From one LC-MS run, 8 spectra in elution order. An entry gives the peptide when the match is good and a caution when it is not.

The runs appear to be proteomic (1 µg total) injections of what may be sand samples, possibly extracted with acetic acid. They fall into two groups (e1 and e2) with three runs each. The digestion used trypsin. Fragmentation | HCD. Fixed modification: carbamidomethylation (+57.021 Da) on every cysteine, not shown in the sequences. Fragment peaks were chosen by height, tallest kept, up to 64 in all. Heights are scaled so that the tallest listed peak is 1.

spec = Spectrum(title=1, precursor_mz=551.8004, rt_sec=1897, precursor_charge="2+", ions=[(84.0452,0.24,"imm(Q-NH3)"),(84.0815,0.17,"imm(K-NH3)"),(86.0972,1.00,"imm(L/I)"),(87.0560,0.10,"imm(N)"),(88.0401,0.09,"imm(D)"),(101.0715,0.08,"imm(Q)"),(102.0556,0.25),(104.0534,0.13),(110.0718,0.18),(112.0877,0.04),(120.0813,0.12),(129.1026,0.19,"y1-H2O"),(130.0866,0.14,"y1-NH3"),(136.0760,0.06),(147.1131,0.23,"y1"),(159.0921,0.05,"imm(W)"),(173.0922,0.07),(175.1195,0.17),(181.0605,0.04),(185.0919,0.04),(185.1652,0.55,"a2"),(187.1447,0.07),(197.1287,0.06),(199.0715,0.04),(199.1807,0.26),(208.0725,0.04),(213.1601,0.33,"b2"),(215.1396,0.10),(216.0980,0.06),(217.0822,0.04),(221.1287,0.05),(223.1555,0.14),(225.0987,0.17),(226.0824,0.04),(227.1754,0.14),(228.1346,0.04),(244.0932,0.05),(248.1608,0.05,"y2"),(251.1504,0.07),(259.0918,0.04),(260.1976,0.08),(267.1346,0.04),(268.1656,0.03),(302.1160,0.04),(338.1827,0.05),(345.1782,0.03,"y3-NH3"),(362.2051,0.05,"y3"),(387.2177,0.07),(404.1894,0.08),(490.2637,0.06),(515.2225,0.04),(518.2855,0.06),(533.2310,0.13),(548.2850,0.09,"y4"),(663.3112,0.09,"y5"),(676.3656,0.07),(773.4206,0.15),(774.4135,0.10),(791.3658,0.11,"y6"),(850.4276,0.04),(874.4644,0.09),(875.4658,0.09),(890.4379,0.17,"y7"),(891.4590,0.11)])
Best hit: VLVQDWNTK
Probability: 99%
Probable second peptide in the scan: LITPSVVSER (2+, m/z 550.82): y1 175.1195, b2 227.1754, y4 490.2637, y6 676.3656, y7 773.4206, y8 874.4644

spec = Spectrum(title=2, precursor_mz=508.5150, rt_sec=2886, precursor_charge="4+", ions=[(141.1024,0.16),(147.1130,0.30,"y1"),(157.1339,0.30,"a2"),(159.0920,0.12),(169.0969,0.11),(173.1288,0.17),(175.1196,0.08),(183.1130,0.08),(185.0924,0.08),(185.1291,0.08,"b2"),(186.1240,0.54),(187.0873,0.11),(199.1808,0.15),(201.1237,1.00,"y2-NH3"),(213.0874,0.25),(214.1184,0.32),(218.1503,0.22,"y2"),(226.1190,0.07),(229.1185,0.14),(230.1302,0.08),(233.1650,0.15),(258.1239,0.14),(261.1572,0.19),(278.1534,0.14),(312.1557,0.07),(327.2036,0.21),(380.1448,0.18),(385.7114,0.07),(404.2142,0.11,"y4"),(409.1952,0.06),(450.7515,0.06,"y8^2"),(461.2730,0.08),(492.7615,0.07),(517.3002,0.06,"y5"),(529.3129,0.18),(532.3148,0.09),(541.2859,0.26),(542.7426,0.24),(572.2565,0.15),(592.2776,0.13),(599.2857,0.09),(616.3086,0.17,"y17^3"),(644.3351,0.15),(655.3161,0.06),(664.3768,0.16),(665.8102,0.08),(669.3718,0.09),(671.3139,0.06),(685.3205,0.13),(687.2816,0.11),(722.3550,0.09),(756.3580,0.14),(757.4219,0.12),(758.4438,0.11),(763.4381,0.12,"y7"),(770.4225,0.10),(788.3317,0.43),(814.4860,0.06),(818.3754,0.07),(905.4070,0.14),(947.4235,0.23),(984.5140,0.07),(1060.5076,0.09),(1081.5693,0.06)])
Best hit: ALGRPDTSGFEHVFIGEAK
Probability: 90%
Probable second peptide in the scan: DLTDYMMK (2+, m/z 508.73): b2 229.1185, y2 278.1534, y3 409.1952, y4 572.2565, y5 687.2816, y6 788.3317

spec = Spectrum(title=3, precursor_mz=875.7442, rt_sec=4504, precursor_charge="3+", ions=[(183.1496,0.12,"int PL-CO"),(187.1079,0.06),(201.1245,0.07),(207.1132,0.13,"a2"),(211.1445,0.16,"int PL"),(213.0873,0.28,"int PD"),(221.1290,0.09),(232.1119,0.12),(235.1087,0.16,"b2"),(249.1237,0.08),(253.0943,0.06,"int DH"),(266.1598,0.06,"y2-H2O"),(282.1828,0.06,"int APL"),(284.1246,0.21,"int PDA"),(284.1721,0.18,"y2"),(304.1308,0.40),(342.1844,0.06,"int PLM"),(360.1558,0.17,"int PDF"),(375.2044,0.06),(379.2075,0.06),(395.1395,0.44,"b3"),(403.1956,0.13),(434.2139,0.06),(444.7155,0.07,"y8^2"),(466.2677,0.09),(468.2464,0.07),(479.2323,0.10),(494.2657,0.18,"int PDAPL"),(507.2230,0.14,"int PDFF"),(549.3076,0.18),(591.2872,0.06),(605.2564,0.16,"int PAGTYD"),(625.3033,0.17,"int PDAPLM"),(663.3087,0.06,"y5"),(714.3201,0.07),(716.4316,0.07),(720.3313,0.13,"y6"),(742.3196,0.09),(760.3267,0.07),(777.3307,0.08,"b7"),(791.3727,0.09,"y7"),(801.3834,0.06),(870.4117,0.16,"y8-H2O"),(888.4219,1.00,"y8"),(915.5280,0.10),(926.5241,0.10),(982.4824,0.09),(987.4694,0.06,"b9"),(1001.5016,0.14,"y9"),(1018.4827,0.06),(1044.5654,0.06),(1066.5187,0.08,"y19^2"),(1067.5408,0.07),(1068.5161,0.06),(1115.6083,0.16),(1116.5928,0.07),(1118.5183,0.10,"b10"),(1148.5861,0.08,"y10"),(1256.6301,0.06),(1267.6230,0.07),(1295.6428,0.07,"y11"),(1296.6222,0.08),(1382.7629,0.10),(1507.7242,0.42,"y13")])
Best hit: YACVPDAPLMPDFFIPAGTYDHK
Probability: 99%

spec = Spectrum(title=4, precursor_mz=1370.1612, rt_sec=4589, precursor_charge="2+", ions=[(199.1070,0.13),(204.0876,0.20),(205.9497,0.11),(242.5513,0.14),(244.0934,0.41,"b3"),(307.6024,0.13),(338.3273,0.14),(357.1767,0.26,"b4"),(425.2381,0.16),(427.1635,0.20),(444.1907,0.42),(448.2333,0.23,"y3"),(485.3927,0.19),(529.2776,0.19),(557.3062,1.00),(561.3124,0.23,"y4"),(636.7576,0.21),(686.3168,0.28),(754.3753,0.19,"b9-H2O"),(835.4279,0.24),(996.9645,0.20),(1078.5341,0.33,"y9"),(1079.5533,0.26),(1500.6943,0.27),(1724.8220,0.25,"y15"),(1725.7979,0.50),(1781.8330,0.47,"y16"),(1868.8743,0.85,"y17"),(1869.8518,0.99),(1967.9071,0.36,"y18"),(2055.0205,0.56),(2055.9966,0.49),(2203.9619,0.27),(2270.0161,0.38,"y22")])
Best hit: AGDLLGSGTVSGPEEGAYGSMLELSWR
Probability: 90%

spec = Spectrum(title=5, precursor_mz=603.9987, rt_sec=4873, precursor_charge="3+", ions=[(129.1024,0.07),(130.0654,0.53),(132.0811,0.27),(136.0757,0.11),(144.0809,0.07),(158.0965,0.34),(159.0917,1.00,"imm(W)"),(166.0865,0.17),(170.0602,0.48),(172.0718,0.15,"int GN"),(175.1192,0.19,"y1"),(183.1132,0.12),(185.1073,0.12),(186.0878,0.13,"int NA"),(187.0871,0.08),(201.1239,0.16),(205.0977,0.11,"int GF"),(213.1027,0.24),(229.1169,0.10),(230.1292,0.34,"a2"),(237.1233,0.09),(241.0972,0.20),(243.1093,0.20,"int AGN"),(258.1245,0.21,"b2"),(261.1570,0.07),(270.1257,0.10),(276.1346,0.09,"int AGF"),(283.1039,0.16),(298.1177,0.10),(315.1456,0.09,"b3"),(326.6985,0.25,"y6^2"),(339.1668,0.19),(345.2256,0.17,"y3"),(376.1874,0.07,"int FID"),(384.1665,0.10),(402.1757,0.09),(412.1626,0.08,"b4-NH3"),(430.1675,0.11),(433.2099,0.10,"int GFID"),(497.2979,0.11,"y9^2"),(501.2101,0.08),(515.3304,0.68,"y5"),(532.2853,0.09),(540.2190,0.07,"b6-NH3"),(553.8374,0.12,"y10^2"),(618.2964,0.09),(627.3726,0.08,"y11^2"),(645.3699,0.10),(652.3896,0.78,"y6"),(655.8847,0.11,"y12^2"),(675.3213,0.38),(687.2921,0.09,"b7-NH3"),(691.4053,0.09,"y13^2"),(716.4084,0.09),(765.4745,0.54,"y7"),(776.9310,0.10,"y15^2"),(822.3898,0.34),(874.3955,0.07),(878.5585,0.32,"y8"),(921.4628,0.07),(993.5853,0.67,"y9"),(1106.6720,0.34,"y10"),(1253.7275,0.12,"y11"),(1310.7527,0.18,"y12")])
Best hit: WAGNAGFIDILHGIGLR
Probability: 99%
Probable second peptide in the scan: EVQASFETVFGGNWNK (3+, m/z 604.96): b2 229.1169, y2 261.1570, y5 618.2964, y6 675.3213, y7 822.3898, y8 921.4628

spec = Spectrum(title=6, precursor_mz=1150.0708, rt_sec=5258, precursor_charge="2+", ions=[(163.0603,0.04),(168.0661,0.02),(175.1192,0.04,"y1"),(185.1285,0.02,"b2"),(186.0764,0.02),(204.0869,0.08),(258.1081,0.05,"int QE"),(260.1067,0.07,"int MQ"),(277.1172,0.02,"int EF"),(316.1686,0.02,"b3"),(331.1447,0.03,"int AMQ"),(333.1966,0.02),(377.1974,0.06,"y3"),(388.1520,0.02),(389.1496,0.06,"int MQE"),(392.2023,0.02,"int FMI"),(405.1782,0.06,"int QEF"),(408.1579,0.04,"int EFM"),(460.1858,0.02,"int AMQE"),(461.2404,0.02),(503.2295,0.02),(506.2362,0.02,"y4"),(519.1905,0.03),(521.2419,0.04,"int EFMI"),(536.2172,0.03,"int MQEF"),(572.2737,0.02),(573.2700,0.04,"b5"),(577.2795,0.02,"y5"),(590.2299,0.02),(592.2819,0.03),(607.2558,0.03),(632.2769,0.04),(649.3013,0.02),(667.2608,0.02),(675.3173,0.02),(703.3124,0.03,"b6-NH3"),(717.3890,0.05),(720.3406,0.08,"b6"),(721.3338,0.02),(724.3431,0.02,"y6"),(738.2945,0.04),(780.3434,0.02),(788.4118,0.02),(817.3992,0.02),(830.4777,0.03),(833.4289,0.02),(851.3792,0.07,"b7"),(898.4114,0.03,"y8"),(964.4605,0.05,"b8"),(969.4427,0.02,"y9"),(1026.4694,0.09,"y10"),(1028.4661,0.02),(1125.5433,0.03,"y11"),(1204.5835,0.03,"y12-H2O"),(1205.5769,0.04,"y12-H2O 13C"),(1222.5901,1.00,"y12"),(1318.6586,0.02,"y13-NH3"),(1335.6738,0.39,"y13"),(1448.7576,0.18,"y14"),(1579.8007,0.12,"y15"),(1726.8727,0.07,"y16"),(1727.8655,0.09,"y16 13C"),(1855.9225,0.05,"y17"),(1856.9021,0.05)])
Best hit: LAMQEFMILPVGASSFAEAMR
Probability: 99%

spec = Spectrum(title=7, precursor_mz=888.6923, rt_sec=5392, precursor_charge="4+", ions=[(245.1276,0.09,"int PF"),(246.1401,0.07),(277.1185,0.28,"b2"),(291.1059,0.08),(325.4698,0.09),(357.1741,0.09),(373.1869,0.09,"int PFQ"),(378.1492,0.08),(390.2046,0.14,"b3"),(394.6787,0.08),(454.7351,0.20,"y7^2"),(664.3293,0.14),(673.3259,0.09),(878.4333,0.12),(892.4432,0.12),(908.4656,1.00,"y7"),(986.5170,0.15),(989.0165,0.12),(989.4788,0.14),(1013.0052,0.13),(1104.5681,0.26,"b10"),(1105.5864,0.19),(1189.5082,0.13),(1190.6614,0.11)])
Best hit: FELLSLADNTVGWGPLASSSSADEPVPFQQFNK
Probability: 60%

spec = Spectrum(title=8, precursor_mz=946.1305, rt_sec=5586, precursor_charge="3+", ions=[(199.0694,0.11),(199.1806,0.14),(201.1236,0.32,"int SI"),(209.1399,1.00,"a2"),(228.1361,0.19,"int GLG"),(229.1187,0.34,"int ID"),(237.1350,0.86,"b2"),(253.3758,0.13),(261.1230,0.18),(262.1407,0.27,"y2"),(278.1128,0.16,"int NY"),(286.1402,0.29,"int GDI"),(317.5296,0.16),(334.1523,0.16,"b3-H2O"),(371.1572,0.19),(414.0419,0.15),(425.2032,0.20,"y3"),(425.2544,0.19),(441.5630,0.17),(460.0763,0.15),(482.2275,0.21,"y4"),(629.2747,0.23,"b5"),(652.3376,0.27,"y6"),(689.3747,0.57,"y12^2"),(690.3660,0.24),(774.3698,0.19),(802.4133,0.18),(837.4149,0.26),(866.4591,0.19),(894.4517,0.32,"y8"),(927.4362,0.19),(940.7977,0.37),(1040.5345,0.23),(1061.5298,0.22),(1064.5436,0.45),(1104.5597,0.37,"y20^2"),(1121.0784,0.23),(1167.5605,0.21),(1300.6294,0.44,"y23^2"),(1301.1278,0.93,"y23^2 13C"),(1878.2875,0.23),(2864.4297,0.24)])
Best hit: HVDNYSIDELTGDIRDVIEGLGYDK
Probability: 90%